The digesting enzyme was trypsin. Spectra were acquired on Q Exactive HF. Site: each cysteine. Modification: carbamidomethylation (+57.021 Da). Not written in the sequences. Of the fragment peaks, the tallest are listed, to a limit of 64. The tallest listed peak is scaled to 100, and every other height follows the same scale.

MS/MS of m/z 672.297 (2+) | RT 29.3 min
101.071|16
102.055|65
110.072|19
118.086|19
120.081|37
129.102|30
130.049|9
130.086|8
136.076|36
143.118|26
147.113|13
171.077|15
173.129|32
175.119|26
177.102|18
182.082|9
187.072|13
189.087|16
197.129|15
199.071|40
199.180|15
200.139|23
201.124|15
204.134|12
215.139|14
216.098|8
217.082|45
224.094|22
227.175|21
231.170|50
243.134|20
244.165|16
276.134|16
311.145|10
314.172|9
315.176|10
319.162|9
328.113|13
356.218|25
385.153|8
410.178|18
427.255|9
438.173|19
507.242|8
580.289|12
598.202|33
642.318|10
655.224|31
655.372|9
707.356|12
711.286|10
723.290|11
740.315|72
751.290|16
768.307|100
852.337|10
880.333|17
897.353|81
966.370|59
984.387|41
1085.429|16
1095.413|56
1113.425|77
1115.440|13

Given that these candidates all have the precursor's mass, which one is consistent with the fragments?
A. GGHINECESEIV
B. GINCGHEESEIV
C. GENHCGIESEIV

Candidate C, GENHCGIESEIV.

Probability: 0.99
Peaks accounted for: 102.055 = immonium E, 110.072 = immonium H, 118.086 = y1+, 187.072 = b2+, 189.087 = int ES-CO, 199.071 = int ES-H2O, 215.139 = int IE-CO, 217.082 = int ES, 231.170 = y2+, 243.134 = int IE, 328.113 = b6++, 410.178 = a4+, 438.173 = b4+, 598.202 = b5+, 655.224 = b6+, 740.315 = a7+, 768.307 = b7+, 880.333 = b8-NH3+, 897.353 = b8+, 966.370 = b9-H2O+, 984.387 = b9+, 1085.429 = a10+, 1095.413 = b10-H2O+, 1113.425 = b10+